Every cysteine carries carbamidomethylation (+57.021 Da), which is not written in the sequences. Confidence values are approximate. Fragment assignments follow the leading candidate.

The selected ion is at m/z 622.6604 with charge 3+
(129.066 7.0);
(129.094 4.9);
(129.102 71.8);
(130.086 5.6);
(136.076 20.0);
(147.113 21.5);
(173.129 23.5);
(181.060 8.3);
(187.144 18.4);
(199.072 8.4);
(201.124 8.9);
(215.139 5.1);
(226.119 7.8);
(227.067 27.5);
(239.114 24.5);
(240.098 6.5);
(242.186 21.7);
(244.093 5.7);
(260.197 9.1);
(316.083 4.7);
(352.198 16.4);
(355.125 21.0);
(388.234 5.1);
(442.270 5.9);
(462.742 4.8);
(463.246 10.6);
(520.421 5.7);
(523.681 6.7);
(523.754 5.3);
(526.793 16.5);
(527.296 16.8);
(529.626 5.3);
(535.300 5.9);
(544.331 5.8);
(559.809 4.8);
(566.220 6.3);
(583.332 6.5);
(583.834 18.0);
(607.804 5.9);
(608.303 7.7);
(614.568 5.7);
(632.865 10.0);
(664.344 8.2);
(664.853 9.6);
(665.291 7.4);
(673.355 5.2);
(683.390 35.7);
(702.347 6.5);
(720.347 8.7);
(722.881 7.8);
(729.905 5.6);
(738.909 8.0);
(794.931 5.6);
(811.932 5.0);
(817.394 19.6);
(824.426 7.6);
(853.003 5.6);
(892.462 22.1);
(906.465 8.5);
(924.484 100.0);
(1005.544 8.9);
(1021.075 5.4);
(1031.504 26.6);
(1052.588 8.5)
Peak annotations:
- y1, 147.113
- y2, 260.197
- y7, 924.484
- y7++, 462.742
- y8, 1052.588
- y8++, 526.793
- y9++, 583.332
- y10++, 632.865
- y11++, 683.390
- y1-H2O, 129.102
- y1-NH3, 130.086
- y2-H2O, 242.186
- y7-H2O, 906.465
- y12-NH3++, 738.909
- b2-H2O, 227.067
- b3-H2O, 355.125
- internal PQFYE, 665.291
- Y immonium, 136.076
- y8++ isotope, 527.296
First choice: EDQQTVLKPQFYEIK
Reliability: 0.99
PTMs: none; Formula: C85H132N20O27; Theoretical neutral mass: 1864.9571 Da; Precursor mass error: +1.2 ppm; Protein match: Nucleolar protein 10 (Nol10, Q5RJG1); Location: 581-595; Measured neutral mass: 1864.959 Da; Order taken from the database: E1-Q4, P9-E13

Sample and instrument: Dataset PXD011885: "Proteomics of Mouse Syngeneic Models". This one is from Mus musculus. The sample: strain: MC38; tumor type: colorectal cancer; extract: membrane-enriched fraction. The peptides come from proteins digested with trypsin. The fragmentation method was HCD, and the measurements were made on Q Exactive.